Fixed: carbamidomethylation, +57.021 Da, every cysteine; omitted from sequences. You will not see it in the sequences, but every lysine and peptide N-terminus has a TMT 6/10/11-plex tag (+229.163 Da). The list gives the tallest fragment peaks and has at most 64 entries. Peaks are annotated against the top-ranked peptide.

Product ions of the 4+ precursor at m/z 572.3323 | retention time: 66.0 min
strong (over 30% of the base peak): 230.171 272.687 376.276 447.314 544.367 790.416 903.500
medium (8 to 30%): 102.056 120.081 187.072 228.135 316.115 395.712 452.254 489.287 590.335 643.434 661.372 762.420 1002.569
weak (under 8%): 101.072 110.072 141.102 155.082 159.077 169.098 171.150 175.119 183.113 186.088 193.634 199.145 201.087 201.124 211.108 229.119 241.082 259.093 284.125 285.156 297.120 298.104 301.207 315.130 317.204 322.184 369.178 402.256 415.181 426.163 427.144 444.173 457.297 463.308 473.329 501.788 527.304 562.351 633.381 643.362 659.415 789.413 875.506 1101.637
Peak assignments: 376.276 y_1 | 447.314 y_2 | 544.367 y_3 | 272.687 y_3++ | 643.434 y_4 | 301.207 b_1 | 402.256 b_2 | 489.287 b_3 | 590.335 b_4 | 661.372 b_5 | 790.416 b_6 | 903.500 b_7 | 1002.569 b_8 | 1101.637 b_9 | 643.362 b_5-H2O | 633.381 a_5 | 762.420 a_6 | 875.506 a_7 | 141.102 internal PA-CO | 159.077 internal GE-CO | 169.098 internal PA | 171.150 internal VV-CO | 186.088 internal QG | 187.072 internal GE | 199.145 internal VV | 201.087 internal AE | 201.124 internal EV-CO | 211.108 internal EV-H2O | 228.135 internal VQ | 229.119 internal EV | 241.082 internal EE-H2O | 259.093 internal EE | 285.156 internal VQG | 297.120 internal QGE-H2O | 298.104 internal GEE-H2O | 315.130 internal QGE | 316.115 internal GEE | 415.181 internal GEEV | 444.173 internal QGEE | 101.072 imm. Q | 102.056 imm. E | 230.171 whole tag
Call: ATSTAELVVQGEEVVPAK (very high, 99%)
Formula: C95[13C]8H174N22[15N]2O33
Calculated monoisotopic mass: 2285.2884 Da
Precursor error: +5.1 ppm
Intensity explained: 86%
Residues the ladder does not order: Q10-V14

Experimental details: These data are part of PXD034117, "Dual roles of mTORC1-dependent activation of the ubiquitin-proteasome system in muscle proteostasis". Sample species: Mus musculus. Sample details: material: skeletal muscle. The sample was digested using trypsin. These spectra were measured on Q Exactive HF.